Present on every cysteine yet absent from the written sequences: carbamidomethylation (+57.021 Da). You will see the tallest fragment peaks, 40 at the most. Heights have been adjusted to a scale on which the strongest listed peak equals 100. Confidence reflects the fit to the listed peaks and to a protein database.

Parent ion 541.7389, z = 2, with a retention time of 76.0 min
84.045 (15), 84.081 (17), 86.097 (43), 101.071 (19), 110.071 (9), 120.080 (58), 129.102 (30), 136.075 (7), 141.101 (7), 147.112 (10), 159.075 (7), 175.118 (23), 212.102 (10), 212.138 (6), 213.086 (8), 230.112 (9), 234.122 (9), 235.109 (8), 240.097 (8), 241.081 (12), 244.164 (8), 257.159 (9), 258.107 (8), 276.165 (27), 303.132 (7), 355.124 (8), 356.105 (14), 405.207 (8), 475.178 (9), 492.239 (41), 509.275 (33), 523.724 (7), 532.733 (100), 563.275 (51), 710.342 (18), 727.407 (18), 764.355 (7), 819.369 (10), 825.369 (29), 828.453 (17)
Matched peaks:
y1	175.118
y2	276.165
y3	405.207
y4	492.239
y5	563.275
y6	710.342
y7	825.369
b2	258.107
b2-H2O	240.097
b2-NH3	241.081
b3-H2O	355.124
b3-NH3	356.105
a1	101.071
a2	230.112
precursor-H2O²⁺	532.733
internal-AS	159.075
Imm-E-H2O	84.045
Imm-F	120.080
Proposed sequence: QEDFASETR [0.99]
PTMs: none
Formula: C44H67N13O19
Precursor error: -4.0 ppm
Explained intensity: 61%
Cleavages seen: 7 of 8
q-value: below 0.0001
Measured neutral mass: 1081.463 Da

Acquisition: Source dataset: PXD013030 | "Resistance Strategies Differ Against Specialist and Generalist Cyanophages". Sample conditions: organism: Synechococcus; treatment: cyanophage infection. Protein digestion was performed with trypsin. Precursors were fragmented using HCD; instrument: Q Exactive.